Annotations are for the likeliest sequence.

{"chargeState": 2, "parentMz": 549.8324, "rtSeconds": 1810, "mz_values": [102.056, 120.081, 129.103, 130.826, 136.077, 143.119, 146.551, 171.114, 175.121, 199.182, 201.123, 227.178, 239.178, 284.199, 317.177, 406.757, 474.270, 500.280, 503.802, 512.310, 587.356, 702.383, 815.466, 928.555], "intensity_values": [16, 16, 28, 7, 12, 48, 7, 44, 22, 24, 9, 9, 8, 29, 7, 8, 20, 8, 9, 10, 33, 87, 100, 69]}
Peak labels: 175.121 -> y1, 474.270 -> y4, 587.356 -> y5, 702.383 -> y6, 815.466 -> y7, 928.555 -> y8, 171.114 -> b2, 284.199 -> b3, 512.310 -> b5, 143.119 -> a2, 199.182 -> int(IL-CO), 227.178 -> int(IL), 102.056 -> imm(E)
First choice: AVILDLAVER
ID confidence: very high, 99%
PTMs: none | Formula: C49H87N13O15 | Precursor mass error: +5.3 ppm | Intensity explained: 81% | Bonds covered: 6 of 9 | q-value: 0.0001 | Protein: 3-hydroxyacyl-CoA dehydrogenase type-2 (DEACI_1945, A0A8S0WY48) | Location: 32-41

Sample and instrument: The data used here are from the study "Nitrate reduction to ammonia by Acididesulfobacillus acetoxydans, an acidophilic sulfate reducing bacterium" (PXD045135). Sample: Acididesulfobacillus acetoxydans. Cells sonicated, proteins reduced, alkylated, captured by protein aggregation capture, trypsin digested, C8 cleanup; nanoLC EASY-nLC1000 C18 50 min gradient, Orbitrap Exploris 480 DDA, MaxQuant LFQ. Recorded for this sample: strain: DSM 29876; material: cells; medium: anoxic basal medium with glycerol and yeast extract; time: mid-exponential phase; treatment: sulfate as electron acceptor (20 mM sulfate). Cleavage enzyme: trypsin. Setup: Orbitrap Exploris 480, HCD.